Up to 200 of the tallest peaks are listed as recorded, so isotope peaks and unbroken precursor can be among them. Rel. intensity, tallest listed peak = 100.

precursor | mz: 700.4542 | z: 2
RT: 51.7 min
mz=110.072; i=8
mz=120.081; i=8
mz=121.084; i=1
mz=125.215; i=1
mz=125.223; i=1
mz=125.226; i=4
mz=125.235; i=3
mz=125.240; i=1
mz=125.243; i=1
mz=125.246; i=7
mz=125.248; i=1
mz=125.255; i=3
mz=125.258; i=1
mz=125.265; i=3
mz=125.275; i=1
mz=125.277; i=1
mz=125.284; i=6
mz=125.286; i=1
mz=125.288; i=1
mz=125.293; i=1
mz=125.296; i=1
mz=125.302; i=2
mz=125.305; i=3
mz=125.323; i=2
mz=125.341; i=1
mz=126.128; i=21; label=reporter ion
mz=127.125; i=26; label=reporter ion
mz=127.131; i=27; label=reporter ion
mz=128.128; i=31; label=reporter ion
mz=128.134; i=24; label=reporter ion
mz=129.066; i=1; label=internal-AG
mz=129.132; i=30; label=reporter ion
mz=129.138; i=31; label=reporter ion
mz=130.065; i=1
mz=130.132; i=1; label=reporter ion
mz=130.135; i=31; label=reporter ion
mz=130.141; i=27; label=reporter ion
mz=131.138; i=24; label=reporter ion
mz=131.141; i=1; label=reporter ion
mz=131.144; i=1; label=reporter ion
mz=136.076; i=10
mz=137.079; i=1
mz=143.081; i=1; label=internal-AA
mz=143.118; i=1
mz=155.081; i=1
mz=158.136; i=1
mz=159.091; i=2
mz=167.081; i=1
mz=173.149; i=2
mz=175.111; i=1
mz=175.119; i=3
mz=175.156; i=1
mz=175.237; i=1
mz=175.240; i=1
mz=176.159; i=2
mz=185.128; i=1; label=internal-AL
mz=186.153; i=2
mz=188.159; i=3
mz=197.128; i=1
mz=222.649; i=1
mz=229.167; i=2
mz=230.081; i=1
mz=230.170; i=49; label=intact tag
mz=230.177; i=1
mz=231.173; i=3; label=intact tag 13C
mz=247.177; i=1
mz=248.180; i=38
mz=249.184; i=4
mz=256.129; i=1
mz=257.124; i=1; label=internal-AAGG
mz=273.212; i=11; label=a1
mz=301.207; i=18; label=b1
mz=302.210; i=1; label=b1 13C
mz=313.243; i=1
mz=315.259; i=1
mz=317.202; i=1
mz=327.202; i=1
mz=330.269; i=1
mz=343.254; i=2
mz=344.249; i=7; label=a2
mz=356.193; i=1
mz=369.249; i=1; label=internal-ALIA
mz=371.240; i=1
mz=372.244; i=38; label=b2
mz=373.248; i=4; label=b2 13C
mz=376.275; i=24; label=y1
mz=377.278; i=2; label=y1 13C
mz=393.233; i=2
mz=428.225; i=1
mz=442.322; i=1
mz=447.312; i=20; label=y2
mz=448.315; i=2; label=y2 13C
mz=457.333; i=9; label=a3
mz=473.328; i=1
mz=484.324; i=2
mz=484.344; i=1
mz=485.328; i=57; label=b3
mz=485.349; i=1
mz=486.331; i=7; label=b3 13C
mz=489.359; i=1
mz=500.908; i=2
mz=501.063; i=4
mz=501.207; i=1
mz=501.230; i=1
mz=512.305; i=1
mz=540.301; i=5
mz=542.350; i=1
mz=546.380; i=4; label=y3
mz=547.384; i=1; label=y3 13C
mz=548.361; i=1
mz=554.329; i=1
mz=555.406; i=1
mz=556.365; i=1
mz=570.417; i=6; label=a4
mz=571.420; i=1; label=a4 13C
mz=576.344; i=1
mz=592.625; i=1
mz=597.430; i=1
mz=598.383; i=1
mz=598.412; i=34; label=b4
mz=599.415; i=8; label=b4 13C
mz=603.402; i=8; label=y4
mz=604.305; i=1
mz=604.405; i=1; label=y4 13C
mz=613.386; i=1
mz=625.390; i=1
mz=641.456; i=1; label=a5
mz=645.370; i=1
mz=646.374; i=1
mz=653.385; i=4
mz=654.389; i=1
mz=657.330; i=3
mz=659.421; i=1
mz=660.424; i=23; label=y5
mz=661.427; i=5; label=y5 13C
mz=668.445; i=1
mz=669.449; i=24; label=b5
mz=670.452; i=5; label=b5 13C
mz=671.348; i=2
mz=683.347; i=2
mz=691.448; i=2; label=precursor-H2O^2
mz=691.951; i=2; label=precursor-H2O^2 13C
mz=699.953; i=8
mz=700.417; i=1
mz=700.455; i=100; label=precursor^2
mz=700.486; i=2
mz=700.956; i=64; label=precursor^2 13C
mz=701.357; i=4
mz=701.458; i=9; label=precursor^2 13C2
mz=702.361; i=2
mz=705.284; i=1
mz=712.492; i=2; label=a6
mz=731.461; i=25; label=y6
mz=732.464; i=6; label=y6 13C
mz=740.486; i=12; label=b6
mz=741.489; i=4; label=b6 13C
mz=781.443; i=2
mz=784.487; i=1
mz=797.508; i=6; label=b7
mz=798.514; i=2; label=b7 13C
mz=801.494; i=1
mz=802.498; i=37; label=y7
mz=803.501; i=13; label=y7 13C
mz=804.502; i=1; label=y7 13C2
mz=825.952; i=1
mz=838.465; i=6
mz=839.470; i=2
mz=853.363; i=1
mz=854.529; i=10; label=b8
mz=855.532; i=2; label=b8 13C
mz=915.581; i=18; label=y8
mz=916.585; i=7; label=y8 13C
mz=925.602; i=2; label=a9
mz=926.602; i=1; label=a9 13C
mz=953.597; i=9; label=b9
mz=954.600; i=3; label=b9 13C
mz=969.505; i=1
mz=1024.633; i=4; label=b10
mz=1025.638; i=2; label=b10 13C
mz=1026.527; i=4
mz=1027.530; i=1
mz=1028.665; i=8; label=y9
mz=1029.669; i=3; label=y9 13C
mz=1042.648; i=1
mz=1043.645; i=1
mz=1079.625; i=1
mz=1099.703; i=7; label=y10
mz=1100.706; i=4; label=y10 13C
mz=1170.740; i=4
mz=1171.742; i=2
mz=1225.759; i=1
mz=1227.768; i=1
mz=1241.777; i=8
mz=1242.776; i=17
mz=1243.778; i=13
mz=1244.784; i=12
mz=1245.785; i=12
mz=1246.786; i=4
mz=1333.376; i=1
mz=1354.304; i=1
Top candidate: [+229.1629]-AALIAAGGVAK[+229.1629]
Match probability: 99%
Monoisotopic mass: 1398.8964 Da
Error: -1.8 ppm
Backbone bonds with an ion: 10 of 10
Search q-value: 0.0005
Observed mass: 1398.894 Da
Order not shown by the fragments: none

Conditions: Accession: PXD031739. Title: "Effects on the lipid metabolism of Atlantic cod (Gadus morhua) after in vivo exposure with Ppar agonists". The sample originates from Gadus morhua. The sample: material: liver. For digestion, trypsin was used. MS/MS on Q Exactive, fragmentation by HCD.